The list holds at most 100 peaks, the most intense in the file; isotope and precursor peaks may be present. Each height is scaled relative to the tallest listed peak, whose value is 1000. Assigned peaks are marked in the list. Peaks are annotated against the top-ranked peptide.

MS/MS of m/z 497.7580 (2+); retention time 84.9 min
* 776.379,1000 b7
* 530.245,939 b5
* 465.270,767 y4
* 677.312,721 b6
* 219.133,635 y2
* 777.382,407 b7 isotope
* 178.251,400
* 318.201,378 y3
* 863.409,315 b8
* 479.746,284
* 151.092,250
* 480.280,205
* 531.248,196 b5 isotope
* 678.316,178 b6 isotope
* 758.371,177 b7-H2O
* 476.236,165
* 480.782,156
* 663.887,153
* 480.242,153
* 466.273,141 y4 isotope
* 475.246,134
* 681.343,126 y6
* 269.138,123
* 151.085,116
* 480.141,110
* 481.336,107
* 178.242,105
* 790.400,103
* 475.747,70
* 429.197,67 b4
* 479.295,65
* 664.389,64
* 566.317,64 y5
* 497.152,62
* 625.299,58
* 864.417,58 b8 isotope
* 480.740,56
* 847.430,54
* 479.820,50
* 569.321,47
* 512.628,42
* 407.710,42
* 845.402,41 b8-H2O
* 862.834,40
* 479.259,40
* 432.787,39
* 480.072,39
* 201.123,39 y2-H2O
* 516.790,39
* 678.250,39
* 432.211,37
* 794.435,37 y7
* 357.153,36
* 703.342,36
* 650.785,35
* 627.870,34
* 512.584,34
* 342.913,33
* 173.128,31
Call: AEIDTFVSL
Est. probability: 99%
Alternatives: -
Calculated monoisotopic mass: 993.5019 Da
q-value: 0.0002
Precursor neutral mass: 993.501 Da

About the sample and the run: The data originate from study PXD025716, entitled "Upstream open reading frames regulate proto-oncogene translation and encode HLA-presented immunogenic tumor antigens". Origin (species): Homo sapiens. Sample details: material: CD34-enriched hematopoietic progenitor cells from mobilized blood; clinical group: benign (no hematological malignancy); extract: HLA class I peptides (W6/32 immunoaffinity); method: nano-LC-MS/MS, Orbitrap Fusion Lumos, CID, positive. Digestion enzyme: none used. The peptide ions were fragmented by CID.